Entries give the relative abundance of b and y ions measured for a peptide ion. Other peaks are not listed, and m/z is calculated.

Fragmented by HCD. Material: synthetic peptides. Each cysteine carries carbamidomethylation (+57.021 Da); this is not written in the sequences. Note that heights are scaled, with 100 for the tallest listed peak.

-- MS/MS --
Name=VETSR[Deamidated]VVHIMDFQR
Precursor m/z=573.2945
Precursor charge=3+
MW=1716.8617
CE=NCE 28
       m/z  INTENSITY        ion
   175.119        3.0         y1
   229.118       44.0         b2
   450.246       15.0         y3
   473.732       19.0       y7^2
   523.266        7.0       y8^2
   565.273        8.0         y4
   572.800       23.0       y9^2
   651.343       10.0      y10^2
   673.352       12.0         b6
   694.859       17.0      y11^2
   696.313       22.0         y5
   745.383      100.0      y12^2
   809.397       19.0         y6
   809.904       25.0      y13^2
   946.456       33.0         y7
  1045.525       19.0         y8
  1144.593       11.0         y9

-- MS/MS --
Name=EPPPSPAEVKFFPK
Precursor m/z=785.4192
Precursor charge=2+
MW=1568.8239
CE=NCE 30
       m/z  INTENSITY        ion
   147.113        4.0         y1
   227.103       10.0         b2
   244.166       39.0         y2
   324.155        5.0         b3
   391.234        9.0         y3
   531.803        7.0       y9^2
   538.302        5.0         y4
   575.319        4.0      y10^2
   623.845        8.0      y11^2
   666.397        5.0         y5
   672.372      100.0      y12^2
   720.898       16.0      y13^2
   765.466        4.0         y6
   894.508        3.0         y7
   965.545        2.0         y8
  1062.598       23.0         y9
  1149.630        6.0        y10
  1246.683       19.0        y11
  1326.673        3.0        b12
  1343.736       26.0        y12

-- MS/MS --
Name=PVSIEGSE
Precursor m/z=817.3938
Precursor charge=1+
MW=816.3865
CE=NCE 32
       m/z  INTENSITY        ion
   148.060        7.0         y1
   197.128       42.0         b2
   235.092       10.0         y2
   284.160      100.0         b3
   292.114        7.0         y3
   397.245       14.0         b4
   421.157       14.0         y4
   526.287       26.0         b5